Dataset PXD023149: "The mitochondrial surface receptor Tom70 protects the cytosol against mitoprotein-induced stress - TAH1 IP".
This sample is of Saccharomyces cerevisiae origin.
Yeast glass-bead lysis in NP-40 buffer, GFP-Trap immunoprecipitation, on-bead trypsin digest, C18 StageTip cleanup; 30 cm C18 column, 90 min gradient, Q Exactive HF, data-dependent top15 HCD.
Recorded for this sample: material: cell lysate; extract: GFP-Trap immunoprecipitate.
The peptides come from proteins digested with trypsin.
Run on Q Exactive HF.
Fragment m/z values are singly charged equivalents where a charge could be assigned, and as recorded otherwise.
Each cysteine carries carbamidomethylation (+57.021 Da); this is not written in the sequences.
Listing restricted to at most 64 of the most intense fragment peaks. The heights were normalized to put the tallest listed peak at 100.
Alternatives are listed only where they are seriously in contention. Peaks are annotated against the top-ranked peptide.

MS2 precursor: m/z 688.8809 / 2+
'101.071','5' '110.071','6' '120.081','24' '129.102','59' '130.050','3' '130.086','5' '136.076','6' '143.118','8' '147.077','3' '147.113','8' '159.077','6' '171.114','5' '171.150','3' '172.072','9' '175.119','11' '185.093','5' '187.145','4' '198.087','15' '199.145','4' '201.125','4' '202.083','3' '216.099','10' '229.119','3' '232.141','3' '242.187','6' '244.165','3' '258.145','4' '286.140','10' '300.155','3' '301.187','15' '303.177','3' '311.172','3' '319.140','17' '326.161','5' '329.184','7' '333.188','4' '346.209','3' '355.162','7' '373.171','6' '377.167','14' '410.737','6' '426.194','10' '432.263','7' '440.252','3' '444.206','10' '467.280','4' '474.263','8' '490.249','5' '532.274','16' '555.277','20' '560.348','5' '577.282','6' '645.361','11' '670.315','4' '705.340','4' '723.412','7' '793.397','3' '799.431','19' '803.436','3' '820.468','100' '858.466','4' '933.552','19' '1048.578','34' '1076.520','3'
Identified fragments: y7 at 820.468, y9 at 1048.578, y8 at 933.552, a4 at 301.187, b3-H2O at 198.087, y1 at 175.119, b3 at 216.099, int. GID at 286.140, b5 at 444.206, b5-H2O at 426.194, int. GI-CO at 143.118, y6 at 723.412, y4 at 432.263, b4 at 329.184, int. SGID at 373.171, immonium Y at 136.076, b2 at 159.077, y7++ at 410.737, y5 at 560.348, int. GI at 171.114, y3 at 333.188, int. VT at 201.125, int. SGI at 258.145, y8++ at 467.280, int. ID at 229.119, y7-NH3 at 803.436, y2 at 232.141, b4-H2O at 311.172
Candidates: {"ASGIDLPYKVTGR": 0.99}
Modified residues: none
Molecular formula: C61H101N17O19
Precursor error: +0.9 ppm
Matched intensity: 51%
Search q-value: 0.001
Protein match: Bifunctional protein GAL10 (GAL10, P04397)
Residues: 298-310
Order not fixed by the main ion series: A1-S2